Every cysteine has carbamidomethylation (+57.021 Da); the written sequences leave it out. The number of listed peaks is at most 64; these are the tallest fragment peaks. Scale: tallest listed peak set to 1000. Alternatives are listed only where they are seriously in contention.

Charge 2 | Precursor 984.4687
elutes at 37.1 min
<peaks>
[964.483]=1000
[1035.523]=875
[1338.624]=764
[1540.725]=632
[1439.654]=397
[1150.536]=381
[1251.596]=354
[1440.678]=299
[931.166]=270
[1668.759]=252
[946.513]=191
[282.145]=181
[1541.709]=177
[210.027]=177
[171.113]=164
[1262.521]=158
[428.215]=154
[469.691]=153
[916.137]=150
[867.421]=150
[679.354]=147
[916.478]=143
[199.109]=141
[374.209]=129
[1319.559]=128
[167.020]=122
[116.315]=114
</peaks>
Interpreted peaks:
  679.354 y5
  867.421 y7
  964.483 y8
  1035.523 y9
  1150.536 y10
  1251.596 y11
  1338.624 y12
  1439.654 y13
  1540.725 y14
  1668.759 y16
  199.109 b2
  428.215 b5
  282.145 b3-H2O
  171.113 a2
Candidates:
1. PTTGATTSTDAPSTNYLNR 99%
Modifications: none | Elemental formula: C81H130N24O33 | Monoisotopic mass: 1966.9232 Da | Precursor error: -0.2 ppm | Cleavages seen: 11 of 18 | Measured neutral mass: 1966.923 Da | Cleavage: one end was not made by the enzyme | Order not shown by the fragments: P1-T2, G4-A5, S13-T14, N15-R19

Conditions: Proteins were subjected to digestion with trypsin. Fragmentation: HCD; instrument: Q Exactive.